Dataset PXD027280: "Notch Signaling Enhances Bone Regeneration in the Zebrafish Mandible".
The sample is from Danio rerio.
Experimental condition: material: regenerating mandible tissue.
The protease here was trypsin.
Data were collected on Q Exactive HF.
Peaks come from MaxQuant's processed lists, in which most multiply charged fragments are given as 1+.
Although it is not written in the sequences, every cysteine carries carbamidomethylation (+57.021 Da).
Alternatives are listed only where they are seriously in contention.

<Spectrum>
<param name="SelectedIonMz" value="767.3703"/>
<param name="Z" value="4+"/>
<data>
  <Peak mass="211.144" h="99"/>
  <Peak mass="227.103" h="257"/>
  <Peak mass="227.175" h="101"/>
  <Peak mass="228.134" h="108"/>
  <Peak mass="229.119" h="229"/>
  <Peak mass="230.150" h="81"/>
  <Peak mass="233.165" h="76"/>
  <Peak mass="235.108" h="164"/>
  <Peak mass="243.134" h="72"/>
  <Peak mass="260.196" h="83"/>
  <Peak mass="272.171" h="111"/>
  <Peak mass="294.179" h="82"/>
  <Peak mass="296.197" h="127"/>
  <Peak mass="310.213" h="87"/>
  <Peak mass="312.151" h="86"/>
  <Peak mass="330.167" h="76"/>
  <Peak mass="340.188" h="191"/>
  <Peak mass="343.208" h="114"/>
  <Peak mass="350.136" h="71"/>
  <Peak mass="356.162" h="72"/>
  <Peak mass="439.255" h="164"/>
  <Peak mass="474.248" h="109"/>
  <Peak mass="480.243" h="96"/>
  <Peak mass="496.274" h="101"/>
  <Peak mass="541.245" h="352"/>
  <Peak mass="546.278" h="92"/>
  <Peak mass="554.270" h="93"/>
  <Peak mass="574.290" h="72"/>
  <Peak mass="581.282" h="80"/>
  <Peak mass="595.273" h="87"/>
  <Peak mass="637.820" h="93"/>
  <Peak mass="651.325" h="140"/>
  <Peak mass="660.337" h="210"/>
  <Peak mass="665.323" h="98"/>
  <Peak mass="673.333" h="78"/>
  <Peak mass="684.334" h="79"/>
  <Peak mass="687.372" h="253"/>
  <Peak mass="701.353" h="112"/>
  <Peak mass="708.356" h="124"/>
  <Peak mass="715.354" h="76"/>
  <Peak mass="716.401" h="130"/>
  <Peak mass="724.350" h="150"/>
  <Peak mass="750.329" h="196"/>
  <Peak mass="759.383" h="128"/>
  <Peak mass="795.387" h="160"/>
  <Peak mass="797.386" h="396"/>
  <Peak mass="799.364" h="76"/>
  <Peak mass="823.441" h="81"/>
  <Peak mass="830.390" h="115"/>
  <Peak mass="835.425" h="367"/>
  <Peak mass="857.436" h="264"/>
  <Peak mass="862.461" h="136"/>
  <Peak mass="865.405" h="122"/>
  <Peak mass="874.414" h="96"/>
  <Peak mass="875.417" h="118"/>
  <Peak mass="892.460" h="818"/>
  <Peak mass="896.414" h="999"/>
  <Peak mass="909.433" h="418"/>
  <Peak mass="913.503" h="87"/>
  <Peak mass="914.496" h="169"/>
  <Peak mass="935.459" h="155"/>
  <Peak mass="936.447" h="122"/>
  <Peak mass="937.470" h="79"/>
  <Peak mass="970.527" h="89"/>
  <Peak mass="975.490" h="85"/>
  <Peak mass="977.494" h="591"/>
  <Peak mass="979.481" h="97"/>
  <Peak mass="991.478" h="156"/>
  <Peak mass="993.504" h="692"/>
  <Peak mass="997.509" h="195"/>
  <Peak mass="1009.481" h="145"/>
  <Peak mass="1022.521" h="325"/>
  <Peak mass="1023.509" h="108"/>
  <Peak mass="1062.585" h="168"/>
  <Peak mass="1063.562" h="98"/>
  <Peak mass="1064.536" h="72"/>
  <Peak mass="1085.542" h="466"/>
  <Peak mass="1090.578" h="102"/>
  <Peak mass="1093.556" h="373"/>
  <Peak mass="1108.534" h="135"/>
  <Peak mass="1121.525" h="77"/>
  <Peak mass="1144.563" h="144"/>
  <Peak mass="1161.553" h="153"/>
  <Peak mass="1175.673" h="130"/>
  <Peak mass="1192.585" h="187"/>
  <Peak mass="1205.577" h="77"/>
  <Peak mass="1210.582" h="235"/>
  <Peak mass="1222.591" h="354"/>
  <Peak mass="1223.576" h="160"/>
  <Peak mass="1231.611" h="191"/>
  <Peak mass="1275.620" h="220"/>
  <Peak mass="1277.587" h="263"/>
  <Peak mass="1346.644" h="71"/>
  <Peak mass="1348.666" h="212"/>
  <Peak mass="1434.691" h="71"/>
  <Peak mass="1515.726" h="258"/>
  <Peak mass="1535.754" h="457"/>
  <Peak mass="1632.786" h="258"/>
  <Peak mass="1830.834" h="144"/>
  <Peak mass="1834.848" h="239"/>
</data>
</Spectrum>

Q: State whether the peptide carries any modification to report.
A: The answer is no.

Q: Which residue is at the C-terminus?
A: Arginine, i.e. R.

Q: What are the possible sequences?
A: TKLDSPTNLDFSDVSTNSFTVHWMAPR
Confidence in the match: high

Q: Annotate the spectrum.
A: [(272.171, "y2"), (343.208, "y3"), (474.248, "y4"), (660.337, "y5"), (797.386, "y6"), (997.509, "y8"), (1144.563, "y9"), (1231.611, "y10"), (673.333, "y11++"), (1632.786, "y14"), (874.414, "y15++"), (1834.848, "y16"), (991.478, "y17++"), (230.150, "b2"), (857.436, "b8"), (970.527, "b9"), (1085.542, "b10"), (1434.691, "b13"), (229.119, "y4-NH3++"), (979.481, "y8-H2O"), (865.405, "y15-H2O++"), (651.325, "b12-H2O++"), (1515.726, "b14-H2O"), (909.433, "b17-H2O++"), (350.136, "internal DFS")]

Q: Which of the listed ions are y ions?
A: y2, y3, y4, y5, y6, y8, y9, y10, y11, y14, y15, y16 and y17.

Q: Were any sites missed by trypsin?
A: 1, namely after K2.

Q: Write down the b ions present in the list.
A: b2, b8, b9, b10 and b13.